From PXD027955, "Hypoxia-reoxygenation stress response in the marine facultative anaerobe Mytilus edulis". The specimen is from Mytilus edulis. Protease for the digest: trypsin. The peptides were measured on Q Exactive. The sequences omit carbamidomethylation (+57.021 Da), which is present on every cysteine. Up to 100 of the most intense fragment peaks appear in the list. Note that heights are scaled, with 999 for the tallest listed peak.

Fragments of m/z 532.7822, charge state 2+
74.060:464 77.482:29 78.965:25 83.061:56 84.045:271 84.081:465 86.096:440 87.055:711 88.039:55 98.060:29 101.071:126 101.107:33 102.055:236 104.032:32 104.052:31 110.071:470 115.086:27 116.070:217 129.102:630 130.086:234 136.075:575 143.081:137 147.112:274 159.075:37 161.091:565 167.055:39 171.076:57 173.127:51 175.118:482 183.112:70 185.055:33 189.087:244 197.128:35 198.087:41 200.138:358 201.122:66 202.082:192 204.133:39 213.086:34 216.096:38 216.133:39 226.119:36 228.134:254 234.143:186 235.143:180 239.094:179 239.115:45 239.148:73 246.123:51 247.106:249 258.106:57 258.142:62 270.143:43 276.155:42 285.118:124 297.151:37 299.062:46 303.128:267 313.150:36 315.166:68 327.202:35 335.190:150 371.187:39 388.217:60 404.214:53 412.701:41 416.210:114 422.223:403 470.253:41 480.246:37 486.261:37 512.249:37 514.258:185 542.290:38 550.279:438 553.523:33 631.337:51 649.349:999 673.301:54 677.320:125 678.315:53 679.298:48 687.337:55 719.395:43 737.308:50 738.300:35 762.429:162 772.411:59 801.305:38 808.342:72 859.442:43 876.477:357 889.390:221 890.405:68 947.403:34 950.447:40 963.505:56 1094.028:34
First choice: TSNIVQSTSK
Estimated confidence: secure
Formula: C43H77N13O18
Theoretical neutral mass: 1063.5510 Da
Mass error: -1.0 ppm
Matched intensity: 56%
Cleavages seen: 9 of 9
Stretches of unproven order: none
Matched peaks: y_6 649.349; immonium N 87.055; y_1-H2O 129.102; a_2 161.091; immonium K-NH3 84.081; a_1 74.060; immonium L/I 86.096; y_5 550.279; y_4 422.223; y_8 876.477; y_1 147.112; immonium Q-NH3 84.045; b_3 303.128; b_2 189.087; y_1-NH3 130.086; y_2 234.143; y_7 762.429; y_3 335.190; immonium Q 101.071; b_3-H2O 285.118; b_4 416.210; int SNI 315.166; a_4 388.217; b_2-H2O 171.076; y_9 963.505; y_4-H2O 404.214; y_6-H2O 631.337; y_8-NH3 859.442; y_2-H2O 216.133; int NIV 327.202; immonium K 101.107